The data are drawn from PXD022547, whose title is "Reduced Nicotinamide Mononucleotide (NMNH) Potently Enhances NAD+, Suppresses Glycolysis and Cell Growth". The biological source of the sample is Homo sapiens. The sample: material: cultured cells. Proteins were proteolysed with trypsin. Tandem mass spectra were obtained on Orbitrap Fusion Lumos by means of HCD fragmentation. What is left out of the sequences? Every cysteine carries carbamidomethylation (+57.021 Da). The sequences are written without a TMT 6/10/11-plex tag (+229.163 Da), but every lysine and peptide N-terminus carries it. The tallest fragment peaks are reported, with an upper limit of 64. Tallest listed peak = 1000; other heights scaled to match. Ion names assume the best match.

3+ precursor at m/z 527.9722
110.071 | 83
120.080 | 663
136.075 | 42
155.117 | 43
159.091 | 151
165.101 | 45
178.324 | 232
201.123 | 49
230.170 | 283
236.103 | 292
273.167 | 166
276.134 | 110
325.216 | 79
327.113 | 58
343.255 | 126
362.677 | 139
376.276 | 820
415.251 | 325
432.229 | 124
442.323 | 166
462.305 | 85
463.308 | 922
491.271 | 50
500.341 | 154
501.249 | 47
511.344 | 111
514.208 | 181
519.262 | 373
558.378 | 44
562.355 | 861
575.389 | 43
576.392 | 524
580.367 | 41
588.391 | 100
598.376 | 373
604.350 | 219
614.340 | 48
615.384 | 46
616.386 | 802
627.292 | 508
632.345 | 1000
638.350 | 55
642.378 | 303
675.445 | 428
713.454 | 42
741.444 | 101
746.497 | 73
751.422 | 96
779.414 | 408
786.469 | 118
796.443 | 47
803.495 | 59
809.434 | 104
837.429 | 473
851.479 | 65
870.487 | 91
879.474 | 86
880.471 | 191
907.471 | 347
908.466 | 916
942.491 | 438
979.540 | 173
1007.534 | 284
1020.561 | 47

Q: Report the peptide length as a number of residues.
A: The peptide is 9 residues long.

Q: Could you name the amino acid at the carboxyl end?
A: Lysine, written K.

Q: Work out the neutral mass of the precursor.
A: It comes to 1580.895 Da, via (m/z − 1.00728) × 3.

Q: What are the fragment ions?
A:
mz,ion
376.28,y1 +K
562.36,y2 +W
675.45,y3 +L
803.50,y4 +Q
432.23,b2 +SD
519.26,b3 +S
632.35,b4 +L
779.41,b5 +F
907.47,b6 +Q
1020.56,b7 +L
273.17,y2-NH3²⁺
786.47,y4-NH3
501.25,b3-H2O
614.34,b4-H2O
491.27,a3
604.35,a4
751.42,a5
879.47,a6
120.08,imm F
159.09,imm W
230.17,cleaved tag

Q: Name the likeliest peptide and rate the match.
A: SDSLFQLWK
Estimated confidence: 99%